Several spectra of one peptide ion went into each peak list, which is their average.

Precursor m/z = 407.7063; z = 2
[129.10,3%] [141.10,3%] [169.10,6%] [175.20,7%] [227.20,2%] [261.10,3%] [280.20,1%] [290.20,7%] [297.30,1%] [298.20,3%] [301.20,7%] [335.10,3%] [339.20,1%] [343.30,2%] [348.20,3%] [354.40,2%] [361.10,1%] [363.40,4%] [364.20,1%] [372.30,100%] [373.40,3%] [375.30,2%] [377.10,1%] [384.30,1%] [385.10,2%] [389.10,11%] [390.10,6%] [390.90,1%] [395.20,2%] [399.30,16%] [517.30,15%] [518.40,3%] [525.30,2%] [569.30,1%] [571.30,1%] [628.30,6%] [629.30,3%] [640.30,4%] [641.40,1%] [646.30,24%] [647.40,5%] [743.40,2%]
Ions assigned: 175.20: y(1), 290.20: y(2), 517.30: y(4), 646.30: y(5), 743.40: y(6), 372.30: y(6) 2+, 169.10: b(2), 298.20: b(3), 525.30: b(5), 640.30: b(6), 628.30: y(5)-H2O, 141.10: a(2), 518.40: y(4) isotope, 641.40: b(6) isotope, 647.40: y(5) isotope
Likeliest peptide: APENLDR (very strong)
Modified residues: none | Intensity explained: 69% | From protein: Probable 5-methyltetrahydropteroyltriglutamate--homocysteine methyltransferase (met26, Q9UT19) | Protein's organism: Schizosaccharomyces pombe | Residues the ladder does not order: N4-L5

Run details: The biological material was derived from Schizosaccharomyces pombe. MS/MS fragmentation: CID. Fragment tolerance: 0.5 m/z.